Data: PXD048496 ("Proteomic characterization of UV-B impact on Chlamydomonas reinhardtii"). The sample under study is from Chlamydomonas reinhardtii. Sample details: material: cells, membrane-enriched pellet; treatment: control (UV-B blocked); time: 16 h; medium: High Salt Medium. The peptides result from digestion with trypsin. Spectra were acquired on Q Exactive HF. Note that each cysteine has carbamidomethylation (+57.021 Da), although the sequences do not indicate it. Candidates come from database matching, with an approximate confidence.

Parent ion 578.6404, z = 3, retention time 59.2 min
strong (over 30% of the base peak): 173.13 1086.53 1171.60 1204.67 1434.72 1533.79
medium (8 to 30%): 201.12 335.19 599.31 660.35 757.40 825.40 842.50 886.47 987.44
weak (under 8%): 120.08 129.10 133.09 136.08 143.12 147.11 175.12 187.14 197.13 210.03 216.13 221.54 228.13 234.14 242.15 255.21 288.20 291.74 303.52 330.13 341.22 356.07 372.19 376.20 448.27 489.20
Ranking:
  SIVDDLRPEFNITSK	confident
PTMs: none
Formula: C76H124N20O26
Calculated monoisotopic mass: 1732.8996 Da
Mass error: -0.1 ppm
Explained intensity: 52%
Backbone bonds with an ion: 8 of 14
Source protein: Small ribosomal subunit protein RACK1 (GBLP, P25387)
Position in protein: 267-281
Protein's organism: Chlamydomonas reinhardtii
Observed mass: 1732.899 Da
Order taken from the database: S1-I2, L6-N11
Peak labels:
| m/z | ion |
|---|---|
| 147.11 | y1 |
| 234.14 | y2 |
| 335.19 | y3 |
| 448.27 | y4 |
| 1204.67 | y10 |
| 660.35 | y11^2 |
| 1434.72 | y12 |
| 1533.79 | y13 |
| 201.12 | b2 |
| 129.10 | y1-H2O |
| 216.13 | y2-H2O |
| 173.13 | a2 |
| 228.13 | int NI |
| 330.13 | int VDD |
| 120.08 | F immonium |